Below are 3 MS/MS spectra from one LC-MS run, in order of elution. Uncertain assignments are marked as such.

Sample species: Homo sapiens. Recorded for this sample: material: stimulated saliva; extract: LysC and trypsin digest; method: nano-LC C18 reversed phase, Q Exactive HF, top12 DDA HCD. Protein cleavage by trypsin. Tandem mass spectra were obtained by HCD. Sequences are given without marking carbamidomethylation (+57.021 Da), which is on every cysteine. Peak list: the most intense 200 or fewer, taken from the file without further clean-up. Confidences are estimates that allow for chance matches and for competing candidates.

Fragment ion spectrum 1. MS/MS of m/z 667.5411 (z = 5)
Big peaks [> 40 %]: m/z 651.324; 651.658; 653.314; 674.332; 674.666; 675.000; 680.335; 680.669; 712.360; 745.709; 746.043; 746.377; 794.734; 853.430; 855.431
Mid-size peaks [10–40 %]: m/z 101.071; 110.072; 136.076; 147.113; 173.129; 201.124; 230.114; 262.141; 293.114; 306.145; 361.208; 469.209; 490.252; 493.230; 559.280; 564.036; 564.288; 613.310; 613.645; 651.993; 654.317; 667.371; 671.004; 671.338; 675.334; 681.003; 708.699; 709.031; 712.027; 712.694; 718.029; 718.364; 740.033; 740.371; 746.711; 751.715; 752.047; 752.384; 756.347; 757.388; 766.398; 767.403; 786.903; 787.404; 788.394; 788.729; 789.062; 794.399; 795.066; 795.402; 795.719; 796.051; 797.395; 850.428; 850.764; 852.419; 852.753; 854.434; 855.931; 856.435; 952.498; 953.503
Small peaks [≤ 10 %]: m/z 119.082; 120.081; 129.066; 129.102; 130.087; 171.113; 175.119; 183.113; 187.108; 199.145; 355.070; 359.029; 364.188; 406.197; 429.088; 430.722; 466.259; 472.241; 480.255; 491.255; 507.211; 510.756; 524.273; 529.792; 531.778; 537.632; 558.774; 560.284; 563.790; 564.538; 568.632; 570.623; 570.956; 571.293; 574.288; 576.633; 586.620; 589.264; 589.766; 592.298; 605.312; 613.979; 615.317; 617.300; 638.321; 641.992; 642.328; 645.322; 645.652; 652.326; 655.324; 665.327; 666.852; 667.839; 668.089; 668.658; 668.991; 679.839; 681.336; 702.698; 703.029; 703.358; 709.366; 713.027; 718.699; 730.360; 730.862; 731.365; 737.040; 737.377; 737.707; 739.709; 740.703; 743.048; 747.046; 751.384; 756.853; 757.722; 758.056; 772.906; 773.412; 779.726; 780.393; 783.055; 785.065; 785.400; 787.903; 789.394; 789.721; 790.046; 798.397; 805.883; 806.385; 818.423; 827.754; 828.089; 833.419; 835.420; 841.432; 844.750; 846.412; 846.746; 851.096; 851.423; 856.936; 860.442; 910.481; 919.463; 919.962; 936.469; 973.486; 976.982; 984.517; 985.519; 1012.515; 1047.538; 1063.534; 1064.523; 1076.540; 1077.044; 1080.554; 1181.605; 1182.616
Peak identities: 101.07 (immonium Q), 110.07 (immonium H), 129.10 (y1-H2O+), 130.09 (y1-NH3+), 136.08 (immonium Y), 147.11 (y1+), 173.13 (int. SI-CO), 183.11 (int. SI-H2O), 187.11 (int. VS), 201.12 (int. SI), 230.11 (int. TQ), 262.14 (y2+), 293.11 (int. YE), 361.21 (y3+), 364.19 (int. SIY), 406.20 (int. IYE), 472.24 (y4-H2O+), 480.26 (int. TLHQ), 490.25 (y4+), 491.26 (y4+ isotope), 493.23 (int. SIYE), 507.21 (int. YEVD), 531.78 (y9-H2O++), 558.77 (b10++), 559.28 (b5+), 560.28 (b5+ isotope), 570.62 (b15+++), 570.96 (b15+++ isotope), 571.29 (b15+++ 2nd isotope), 613.31 (b16+++), 613.65 (b16+++ isotope), 613.98 (b16+++ 2nd isotope), 615.32 (b11++), 651.32 (b17+++), 651.66 (b17+++ isotope), 651.99 (b17+++ 2nd isotope), 652.33 (b17+++ 3rd isotope), 653.31 (y5+), 654.32 (y5+ isotope), 655.32 (y5+ 2nd isotope), 679.84 (b12++), 680.34 (b18+++), 680.67 (b18+++ isotope), 681.00 (b18+++ 2nd isotope), 681.34 (b18+++ 3rd isotope), 718.03 (b19+++), 718.36 (b19+++ isotope), 718.70 (b19+++ 2nd isotope), 730.36 (b13++), 730.86 (b13++ isotope), 731.37 (b13++ 2nd isotope), 751.72 (b20+++), 752.05 (b20+++ isotope), 752.38 (b20+++ 2nd isotope), 766.40 (y6+), 767.40 (y6+ isotope), 786.90 (b14++), 787.40 (b14++ isotope), 787.90 (b14++ 2nd isotope), 794.40 (b21+++), 794.73 (b21+++ isotope), 795.07 (b21+++ 2nd isotope), 795.40 (b21+++ 3rd isotope), 835.42 (y7-H2O+), 853.43 (y7+), 854.43 (y7+ isotope), 855.43 (b15++), 855.93 (b15++ isotope), 856.44 (b15++ 2nd isotope), 856.94 (b15++ 3rd isotope), 919.46 (b16++), 919.96 (b16++ isotope), 952.50 (y8+), 953.50 (y8+ isotope), 1063.53 (y9-NH3+), 1076.54 (b19++), 1077.04 (b19++ isotope), 1080.55 (y9+), 1181.61 (y10+), 1182.62 (y10+ isotope)
Best candidate: RATTEDRNTALETLHQNSITQVSIYEVDK as its M+1 isotope - 55%; else RATTEDRNTALETLHQN(deam)SITQVSIYEVDK - 30%
Deamidation and a 13C precursor both add about 1 Da.

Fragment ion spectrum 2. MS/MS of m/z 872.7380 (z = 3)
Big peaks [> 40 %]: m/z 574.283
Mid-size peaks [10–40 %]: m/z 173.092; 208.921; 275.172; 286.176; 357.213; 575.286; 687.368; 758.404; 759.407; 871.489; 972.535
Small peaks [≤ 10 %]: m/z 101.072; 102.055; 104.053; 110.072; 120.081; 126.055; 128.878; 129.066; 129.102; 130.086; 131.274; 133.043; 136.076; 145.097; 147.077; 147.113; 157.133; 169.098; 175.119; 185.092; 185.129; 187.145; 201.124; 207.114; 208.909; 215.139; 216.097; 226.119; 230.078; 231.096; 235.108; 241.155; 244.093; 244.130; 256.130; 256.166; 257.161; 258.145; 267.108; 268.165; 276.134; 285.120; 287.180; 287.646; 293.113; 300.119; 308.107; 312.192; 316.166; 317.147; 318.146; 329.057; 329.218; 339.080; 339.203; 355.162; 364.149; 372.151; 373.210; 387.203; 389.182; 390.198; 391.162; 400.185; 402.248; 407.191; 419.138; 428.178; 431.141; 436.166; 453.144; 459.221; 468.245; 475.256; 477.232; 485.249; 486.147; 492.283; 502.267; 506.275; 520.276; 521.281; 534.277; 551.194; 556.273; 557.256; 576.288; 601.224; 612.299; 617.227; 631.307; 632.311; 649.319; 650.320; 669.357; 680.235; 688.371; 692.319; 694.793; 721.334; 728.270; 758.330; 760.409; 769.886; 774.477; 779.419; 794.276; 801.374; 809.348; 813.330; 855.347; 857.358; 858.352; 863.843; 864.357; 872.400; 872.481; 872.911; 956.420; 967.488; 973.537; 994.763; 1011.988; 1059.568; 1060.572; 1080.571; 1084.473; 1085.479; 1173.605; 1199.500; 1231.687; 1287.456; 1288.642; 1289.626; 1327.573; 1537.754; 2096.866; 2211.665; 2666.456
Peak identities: 101.07 (immonium Q), 102.06 (immonium E), 120.08 (immonium F), 129.10 (y1-H2O+), 130.09 (y1-NH3+), 133.04 (immonium C(cam)), 136.08 (immonium Y), 145.10 (a2+), 147.11 (y1+), 157.13 (int. AL-CO), 173.09 (b2+), 185.09 (int. PS), 185.13 (int. AL), 187.15 (int. TL-CO), 207.11 (int. AY-CO), 215.14 (int. TL), 216.10 (int. QD-CO), 230.08 (int. DN), 235.11 (int. AY), 244.09 (int. QD), 256.17 (int. ALA), 257.16 (y2-H2O+), 258.15 (y2-NH3+), 268.17 (b3-H2O+), 275.17 (y2+), 276.13 (int. FQ), 286.18 (b3+), 287.18 (b3+ isotope), 287.65 (y5++), 293.11 (int. YE), 300.12 (int. PSD), 308.11 (int. CF), 329.22 (a4+), 339.20 (b4-H2O+), 357.21 (b4+), 364.15 (int. AYE), 372.15 (int. QDQ), 373.21 (int. STLA), 390.20 (y3+), 391.16 (int. FQD), 428.18 (int. PSDQ), 436.17 (int. CFQ), 453.14 (int. YEC), 459.22 (y4-H2O+), 477.23 (y4+), 492.28 (a5+), 502.27 (b5-H2O+), 520.28 (b5+), 521.28 (b5+ isotope), 551.19 (int. CFQD), 556.27 (y5-H2O+), 557.26 (y5-NH3+), 574.28 (y5+), 575.29 (y5+ isotope), 576.29 (y5+ 2nd isotope), 631.31 (b6-H2O+), 632.31 (b6-H2O+ isotope), 649.32 (b6+), 650.32 (b6+ isotope), 669.36 (y6-H2O+), 687.37 (y6+), 688.37 (y6+ isotope), 758.40 (y7+), 759.41 (y7+ isotope), 760.41 (y7+ 2nd isotope), 809.35 (b7+), 872.40 (prec+++), 956.42 (b8+), 972.54 (y9+), 973.54 (y9+ isotope), 1059.57 (y10+), 1060.57 (y10+ isotope), 1084.47 (b9+), 1085.48 (b9+ isotope), 1173.61 (y11+), 1199.50 (b10+), 1288.64 (y12+), 1327.57 (b11+)
Best candidate: TALAYECFQDQDNSTLALPSDQK as its M+1 isotope - 90%

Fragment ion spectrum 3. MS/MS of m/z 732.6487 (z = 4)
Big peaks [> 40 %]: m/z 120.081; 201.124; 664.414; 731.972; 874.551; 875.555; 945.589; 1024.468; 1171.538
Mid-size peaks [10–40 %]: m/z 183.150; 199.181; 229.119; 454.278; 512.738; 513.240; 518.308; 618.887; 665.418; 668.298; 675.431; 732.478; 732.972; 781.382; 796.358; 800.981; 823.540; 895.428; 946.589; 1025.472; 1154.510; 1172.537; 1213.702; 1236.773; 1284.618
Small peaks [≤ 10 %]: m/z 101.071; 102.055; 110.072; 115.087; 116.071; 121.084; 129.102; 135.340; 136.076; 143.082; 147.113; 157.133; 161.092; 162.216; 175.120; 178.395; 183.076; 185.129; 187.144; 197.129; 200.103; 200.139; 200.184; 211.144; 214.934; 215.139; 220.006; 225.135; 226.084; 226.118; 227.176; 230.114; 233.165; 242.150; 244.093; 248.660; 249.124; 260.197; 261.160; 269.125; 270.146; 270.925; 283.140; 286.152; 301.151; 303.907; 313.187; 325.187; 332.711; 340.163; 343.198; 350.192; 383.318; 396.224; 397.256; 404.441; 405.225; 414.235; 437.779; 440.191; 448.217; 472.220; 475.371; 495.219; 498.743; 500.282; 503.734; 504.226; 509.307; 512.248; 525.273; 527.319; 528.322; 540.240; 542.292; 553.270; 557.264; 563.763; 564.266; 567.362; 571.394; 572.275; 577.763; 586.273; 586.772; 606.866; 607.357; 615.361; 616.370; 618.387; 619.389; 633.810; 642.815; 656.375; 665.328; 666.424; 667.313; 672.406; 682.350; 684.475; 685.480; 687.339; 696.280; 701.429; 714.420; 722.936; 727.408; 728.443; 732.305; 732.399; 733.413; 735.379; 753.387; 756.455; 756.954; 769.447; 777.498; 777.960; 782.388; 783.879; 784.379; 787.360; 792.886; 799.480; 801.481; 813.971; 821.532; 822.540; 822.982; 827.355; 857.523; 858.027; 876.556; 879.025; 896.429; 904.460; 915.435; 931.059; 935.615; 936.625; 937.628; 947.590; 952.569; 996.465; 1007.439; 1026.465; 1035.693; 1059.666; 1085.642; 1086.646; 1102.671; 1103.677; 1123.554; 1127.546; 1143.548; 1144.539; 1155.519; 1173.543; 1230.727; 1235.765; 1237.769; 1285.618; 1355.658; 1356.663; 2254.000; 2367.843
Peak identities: 101.07 (immonium Q), 102.06 (immonium E), 110.07 (immonium H), 120.08 (immonium F), 121.08 (immonium F isotope), 129.10 (y1-H2O+), 147.11 (y1+), 157.13 (int. LA-CO), 183.15 (int. PL-CO), 185.13 (int. LA), 187.14 (int. TL-CO), 197.13 (int. TL-H2O), 200.10 (int. AQ), 201.12 (a2+), 211.14 (int. PL), 215.14 (int. TL), 226.08 (int. NE-H2O), 229.12 (b2+), 230.11 (int. QT), 233.17 (int. FL-CO), 242.15 (int. QL), 244.09 (int. NE), 260.20 (y2+), 261.16 (int. FL), 283.14 (int. AQT-H2O), 286.15 (int. QR(cit)), 301.15 (int. AQT), 313.19 (int. LAQ), 325.19 (int. QTL-H2O), 332.71 (y6++), 343.20 (int. QTL), 397.26 (y3+), 405.23 (int. PLGH), 414.24 (int. LAQT), 437.78 (y8++), 440.19 (int. SSHQ), 448.22 (b8++), 454.28 (y4+), 500.28 (int. TLQR(cit)), 503.73 (b9-H2O++), 504.23 (b9-NH3++), 512.25 (a5+), 512.74 (b9++), 513.24 (b9++ isotope), 518.31 (int. PLGHI), 540.24 (b5+), 567.36 (y5+), 577.76 (b10-NH3++), 586.27 (b10++), 586.77 (b10++ isotope), 607.36 (y11-NH3++), 615.36 (int. PLPLGH), 616.37 (int. PLPLGH isotope), 633.81 (b11-H2O++), 642.82 (b11++), 664.41 (y6+), 665.42 (y6+ isotope), 666.42 (y6+ 2nd isotope), 668.30 (b6+), 672.41 (y12++), 714.42 (y13-NH3++), 722.94 (y13++), 753.39 (a7+), 777.50 (y7+), 777.96 (y14-H2O++), 781.38 (b7+), 782.39 (b7+ isotope), 783.88 (b14-H2O++), 784.38 (b14-NH3++), 792.89 (b14++), 813.97 (y15-NH3++), 857.52 (y8-NH3+), 874.55 (y8+), 875.56 (y8+ isotope), 876.56 (y8+ 2nd isotope), 879.03 (y16++), 895.43 (b8+), 896.43 (b8+ isotope), 904.46 (b16-H2O++), 945.59 (y9+), 946.59 (y9+ isotope), 947.59 (y9+ 2nd isotope), 1007.44 (b9-NH3+), 1024.47 (b9+), 1025.47 (b9+ isotope), 1085.64 (y10-NH3+), 1086.65 (y10-NH3+ isotope), 1102.67 (y10+), 1103.68 (y10+ isotope), 1143.55 (a10+), 1154.51 (b10-NH3+), 1155.52 (b10-NH3+ isotope), 1171.54 (b10+), 1172.54 (b10+ isotope), 1173.54 (b10+ 2nd isotope), 1213.70 (y11-NH3+), 1230.73 (y11+), 1284.62 (b11+), 1285.62 (b11+ isotope), 1355.66 (b12+), 1356.66 (b12+ isotope)
Best candidate: DLSSHQLNEFLAQTLQR(cit)APLPLGHIK - 99%